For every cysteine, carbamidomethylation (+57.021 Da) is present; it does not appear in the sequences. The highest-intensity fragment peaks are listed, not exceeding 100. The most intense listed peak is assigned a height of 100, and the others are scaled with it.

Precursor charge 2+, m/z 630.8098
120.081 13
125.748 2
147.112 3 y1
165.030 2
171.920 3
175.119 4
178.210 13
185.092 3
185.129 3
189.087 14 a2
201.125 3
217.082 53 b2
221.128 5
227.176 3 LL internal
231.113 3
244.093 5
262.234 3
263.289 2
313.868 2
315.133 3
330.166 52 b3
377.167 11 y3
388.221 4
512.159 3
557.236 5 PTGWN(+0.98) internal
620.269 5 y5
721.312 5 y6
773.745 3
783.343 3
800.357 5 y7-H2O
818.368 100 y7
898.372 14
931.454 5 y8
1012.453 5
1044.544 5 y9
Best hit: SELLPTGWN(+0.98)DK
Estimated confidence: 95%
Lower-ranked matches: n/a
Elemental formula: C56H85N13O20; Theoretical neutral mass: 1259.6034 Da; Error: +1.3 ppm; Share of listed intensity explained: 72%; Bond coverage: 7 of 10; Precursor neutral mass: 1259.605 Da

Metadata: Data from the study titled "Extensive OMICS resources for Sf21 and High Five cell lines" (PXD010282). Species in the dataset: Spodoptera frugiperda and Trichoplusia ni. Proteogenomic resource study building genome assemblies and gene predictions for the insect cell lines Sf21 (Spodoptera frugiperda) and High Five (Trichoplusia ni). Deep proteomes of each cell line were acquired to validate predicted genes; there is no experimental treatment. Sample details: strain: High Five; material: cells; extract: tryptic peptides, high pH reversed-phase prefractionated; method: MaxQuant Andromeda peak list, HCD FTMS. The protein sample was treated with trypsin for digestion. Multiply charged fragments may be listed at their singly charged m/z, since the data were charge-deconvoluted.